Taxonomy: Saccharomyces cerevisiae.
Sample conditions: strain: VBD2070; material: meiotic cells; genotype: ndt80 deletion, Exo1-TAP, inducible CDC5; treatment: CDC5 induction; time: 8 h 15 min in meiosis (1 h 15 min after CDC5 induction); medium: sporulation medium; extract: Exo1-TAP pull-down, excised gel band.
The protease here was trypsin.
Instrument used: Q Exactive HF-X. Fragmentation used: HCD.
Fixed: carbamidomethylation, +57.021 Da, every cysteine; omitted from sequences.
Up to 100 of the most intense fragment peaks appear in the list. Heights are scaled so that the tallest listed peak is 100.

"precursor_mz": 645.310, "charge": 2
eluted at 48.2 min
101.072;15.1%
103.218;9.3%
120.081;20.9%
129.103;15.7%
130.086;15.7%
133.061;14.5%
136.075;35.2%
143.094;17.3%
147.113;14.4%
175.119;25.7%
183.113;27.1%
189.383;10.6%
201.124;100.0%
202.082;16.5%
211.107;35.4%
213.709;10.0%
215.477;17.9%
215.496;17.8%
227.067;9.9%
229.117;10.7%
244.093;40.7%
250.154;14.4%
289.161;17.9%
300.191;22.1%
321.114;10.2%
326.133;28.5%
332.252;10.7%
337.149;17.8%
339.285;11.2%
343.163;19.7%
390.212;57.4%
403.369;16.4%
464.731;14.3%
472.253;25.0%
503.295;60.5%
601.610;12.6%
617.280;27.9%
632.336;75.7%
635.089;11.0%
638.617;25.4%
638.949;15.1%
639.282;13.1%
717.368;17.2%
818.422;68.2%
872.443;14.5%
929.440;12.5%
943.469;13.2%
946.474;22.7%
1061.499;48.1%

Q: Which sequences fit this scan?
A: EVDQWEITNR (0.99)

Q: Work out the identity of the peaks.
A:
101.072,imm Q
175.119,y1
201.124,a2
211.107,b2-H2O
229.117,b2
244.093,int(DQ)
289.161,y2
326.133,b3-H2O
343.163,int(VDQ)
390.212,y3
464.731,y7-H2O++
503.295,y4
632.336,y5
818.422,y6
929.440,y7-NH3
946.474,y7
1061.499,y8

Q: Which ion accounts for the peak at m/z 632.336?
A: m/z 632.336 is assigned as y5, that is, the last 5 residues (EITNR), charge 1+.

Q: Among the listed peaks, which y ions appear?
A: y1, y2, y3, y4, y5, y6, y7 and y8.